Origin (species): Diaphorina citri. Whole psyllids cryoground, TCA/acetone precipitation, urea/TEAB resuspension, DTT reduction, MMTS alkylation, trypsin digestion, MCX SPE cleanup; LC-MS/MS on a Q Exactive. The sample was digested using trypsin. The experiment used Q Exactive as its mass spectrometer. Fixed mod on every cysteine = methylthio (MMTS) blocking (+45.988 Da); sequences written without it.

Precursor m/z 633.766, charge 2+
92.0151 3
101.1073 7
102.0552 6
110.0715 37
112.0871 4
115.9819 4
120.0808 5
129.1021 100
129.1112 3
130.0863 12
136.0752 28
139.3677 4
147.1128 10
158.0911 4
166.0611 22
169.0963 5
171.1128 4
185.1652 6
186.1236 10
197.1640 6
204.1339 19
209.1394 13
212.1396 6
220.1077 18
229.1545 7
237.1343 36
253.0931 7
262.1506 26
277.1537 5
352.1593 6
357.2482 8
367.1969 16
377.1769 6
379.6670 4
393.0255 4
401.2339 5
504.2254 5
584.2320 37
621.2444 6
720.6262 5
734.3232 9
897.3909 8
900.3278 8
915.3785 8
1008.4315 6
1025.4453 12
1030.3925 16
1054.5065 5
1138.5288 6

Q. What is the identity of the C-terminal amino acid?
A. K, that is, lysine.

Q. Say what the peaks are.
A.
y1 147.1128
y2 204.1339
y3 367.1969
y8 915.3785
y9 1030.3925
y10^2+ 584.2320
b2 237.1343
b3 352.1593
b8 900.3278
y1-H2O 129.1021
y1-NH3 130.0863
y2-H2O 186.1236
a2 209.1394
internal GL 171.1128
internal HD 253.0931
internal LY 277.1537
Imm-K 101.1073
Imm-H 110.0715
Imm-Y 136.0752

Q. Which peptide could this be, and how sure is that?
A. VHDCNDGLYGK [99%]

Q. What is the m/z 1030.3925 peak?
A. The ion observed at m/z 1030.3925 is y9. It represents the last 9 residues (DCNDGLYGK), charge 1+.